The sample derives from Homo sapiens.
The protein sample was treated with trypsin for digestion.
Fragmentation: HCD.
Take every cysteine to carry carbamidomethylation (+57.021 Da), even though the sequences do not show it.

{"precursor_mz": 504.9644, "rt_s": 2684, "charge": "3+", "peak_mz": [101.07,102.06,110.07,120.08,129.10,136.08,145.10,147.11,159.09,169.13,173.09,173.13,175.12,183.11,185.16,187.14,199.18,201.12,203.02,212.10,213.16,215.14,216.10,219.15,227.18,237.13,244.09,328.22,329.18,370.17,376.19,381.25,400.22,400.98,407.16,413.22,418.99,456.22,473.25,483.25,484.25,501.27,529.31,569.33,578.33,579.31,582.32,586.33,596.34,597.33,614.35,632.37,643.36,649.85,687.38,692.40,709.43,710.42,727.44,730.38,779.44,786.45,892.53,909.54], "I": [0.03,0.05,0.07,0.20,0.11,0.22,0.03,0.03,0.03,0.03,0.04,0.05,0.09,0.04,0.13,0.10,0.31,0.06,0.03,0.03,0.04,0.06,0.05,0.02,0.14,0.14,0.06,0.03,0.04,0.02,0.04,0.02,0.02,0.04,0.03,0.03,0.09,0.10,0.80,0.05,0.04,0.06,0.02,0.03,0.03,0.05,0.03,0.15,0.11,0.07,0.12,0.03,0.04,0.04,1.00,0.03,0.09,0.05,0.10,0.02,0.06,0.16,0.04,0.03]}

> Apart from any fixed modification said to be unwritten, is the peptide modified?
No modifications to list.

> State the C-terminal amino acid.
Arginine [R].

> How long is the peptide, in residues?
The peptide is 14 residues long.

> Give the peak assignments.
175.12 [y1], 376.19 [y3], 473.25 [y4], 237.13 [y4^2+], 586.33 [y5], 687.38 [y6], 786.45 [y7], 227.18 [b2], 328.22 [b3], 614.35 [b6], 727.44 [b7], 456.22 [y4-NH3], 381.25 [b4-H2O], 596.34 [b6-H2O], 709.43 [b7-H2O], 909.54 [b9-H2O], 199.18 [a2], 145.10 [int(TA-CO)], 173.09 [int(TA)], 173.13 [int(VT-CO)], 183.11 [int(VT-H2O)], 185.16 [int(LV-CO)], 187.14 [int(LT-CO)], 201.12 [int(VT)], 212.10 [int(PN)], 213.16 [int(LV)], 215.14 [int(LT)], 216.10 [int(TN)], 329.18 [int(TNL)], 400.22 [int(ATNL)]

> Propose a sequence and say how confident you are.
LLTATNLVTLPNSR
ID confidence: confident, 99%
Could also be: nothing close